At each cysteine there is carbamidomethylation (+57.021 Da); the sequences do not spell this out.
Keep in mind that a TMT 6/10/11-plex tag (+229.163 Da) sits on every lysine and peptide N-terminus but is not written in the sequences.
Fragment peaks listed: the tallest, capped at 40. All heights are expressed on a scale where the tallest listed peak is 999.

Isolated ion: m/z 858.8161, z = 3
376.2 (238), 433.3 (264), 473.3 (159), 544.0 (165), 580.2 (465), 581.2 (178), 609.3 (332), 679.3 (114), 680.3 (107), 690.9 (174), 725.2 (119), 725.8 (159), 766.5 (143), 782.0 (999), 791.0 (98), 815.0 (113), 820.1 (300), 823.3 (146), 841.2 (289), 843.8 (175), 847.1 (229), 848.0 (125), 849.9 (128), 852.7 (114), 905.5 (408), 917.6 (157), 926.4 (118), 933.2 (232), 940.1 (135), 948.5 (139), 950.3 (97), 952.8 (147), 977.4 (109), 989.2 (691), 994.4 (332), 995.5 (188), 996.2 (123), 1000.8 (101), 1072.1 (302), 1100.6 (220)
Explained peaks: 376.2 is y(1), 433.3 is y(2), 580.2 is y(3), 581.2 is y(3) 13C, 609.3 is b(10)(2+), 679.3 is y(4) or y(11)(2+), 690.9 is b(11)(2+), 766.5 is y(5), 782.0 is b(13)-H2O(2+), 791.0 is b(13)(2+), 823.3 is y(6), 905.5 is b(16)(2+), 917.6 is y(15)(2+), 948.5 is b(17)(2+), 977.4 is y(8)-NH3, 989.2 is b(18)-H2O(2+), 994.4 is y(8), 995.5 is y(8) 13C
Peptide: AAGQIAYSLLYSIGNGSVFGK (prob. 0.90)
Mods: only the fixed ones; Formula: C113[13C]8H190N26[15N]2O33; Calculated monoisotopic mass: 2573.4259 Da; Mass error: +0.2 ppm; Backbone bonds with an ion: 10 of 20; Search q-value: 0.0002; Protein: Malate dehydrogenase, cytoplasmic (Mdh1, P14152); Position in protein: 12-32; Protein's organism: Mus musculus; Measured neutral mass: 2573.426 Da; Peptide ends: one end was not made by the enzyme; Stretches of unproven order: A1-A6, Y7-L10, S12-I13, G14-N15

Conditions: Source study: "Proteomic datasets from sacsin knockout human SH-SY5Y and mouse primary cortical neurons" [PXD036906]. The sample material stems from Mus musculus. Enzymatic digestion was performed using trypsin. Fragmentation was done with CID. Low-resolution MS/MS; allow 0.5 m/z on fragment masses.